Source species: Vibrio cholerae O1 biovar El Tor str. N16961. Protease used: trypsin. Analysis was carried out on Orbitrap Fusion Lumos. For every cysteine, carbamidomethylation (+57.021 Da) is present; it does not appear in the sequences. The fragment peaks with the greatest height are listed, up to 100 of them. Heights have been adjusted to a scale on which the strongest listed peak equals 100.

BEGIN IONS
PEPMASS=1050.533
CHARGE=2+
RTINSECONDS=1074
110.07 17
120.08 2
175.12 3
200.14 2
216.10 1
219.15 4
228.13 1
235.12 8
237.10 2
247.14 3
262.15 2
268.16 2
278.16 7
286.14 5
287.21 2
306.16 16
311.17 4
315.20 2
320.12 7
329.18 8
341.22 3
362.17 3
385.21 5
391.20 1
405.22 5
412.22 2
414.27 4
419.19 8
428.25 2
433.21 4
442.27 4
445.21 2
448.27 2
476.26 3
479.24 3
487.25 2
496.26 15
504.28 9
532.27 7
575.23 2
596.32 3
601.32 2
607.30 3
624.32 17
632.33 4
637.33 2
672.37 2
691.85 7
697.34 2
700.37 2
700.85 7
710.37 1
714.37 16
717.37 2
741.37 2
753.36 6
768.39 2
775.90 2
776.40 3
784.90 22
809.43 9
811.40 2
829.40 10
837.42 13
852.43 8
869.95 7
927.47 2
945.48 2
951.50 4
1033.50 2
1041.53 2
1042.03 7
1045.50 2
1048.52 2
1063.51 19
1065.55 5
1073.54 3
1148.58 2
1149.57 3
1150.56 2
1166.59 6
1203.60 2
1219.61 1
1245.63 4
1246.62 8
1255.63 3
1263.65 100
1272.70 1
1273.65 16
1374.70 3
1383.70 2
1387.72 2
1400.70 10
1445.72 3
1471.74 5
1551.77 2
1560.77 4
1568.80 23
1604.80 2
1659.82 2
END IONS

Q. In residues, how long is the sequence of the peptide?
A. Peptide length = 19 residues.

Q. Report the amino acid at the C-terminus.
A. Arginine, R.

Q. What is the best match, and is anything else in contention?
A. VFDGLPAHPTNVVEQPHSR, 99%

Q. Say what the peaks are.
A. 110.07 [immonium H], 120.08 [immonium F], 175.12 [y(1)], 216.10 [int TN], 219.15 [a(2)], 235.12 [int HP], 247.14 [b(2)], 262.15 [y(2)], 268.16 [int GLP], 286.14 [int DGL], 306.16 [int PAH], 320.12 [int FDG], 362.17 [b(3)], 391.20 [a(4)], 412.22 [int PTNV], 419.19 [b(4)], 433.21 [int FDGL], 479.24 [y(4)-NH3], 496.26 [y(4)], 607.30 [y(5)-NH3], 624.32 [y(5)], 632.33 [y(11)++], 672.37 [a(7)], 691.85 [y(12)-H2O++], 700.37 [b(7)], 700.85 [y(12)++], 753.36 [y(6)], 775.90 [y(14)-H2O++], 776.40 [y(14)-H2O++ isotope], 784.90 [y(14)++], 809.43 [a(8)], 837.42 [b(8)], 852.43 [y(7)], 869.95 [y(16)++], 927.47 [y(17)++], 951.50 [y(8)], 1041.53 [precursor-H2O++], 1042.03 [precursor-NH3++], 1048.52 [y(9)-NH3], 1065.55 [y(9)], 1148.58 [y(10)-H2O], 1149.57 [b(11)], 1166.59 [y(10)], 1245.63 [y(11)-H2O], 1246.62 [y(11)-NH3], 1263.65 [y(11)], 1400.70 [y(12)], 1471.74 [y(13)], 1551.77 [y(14)-NH3], 1568.80 [y(14)], 1604.80 [b(15)]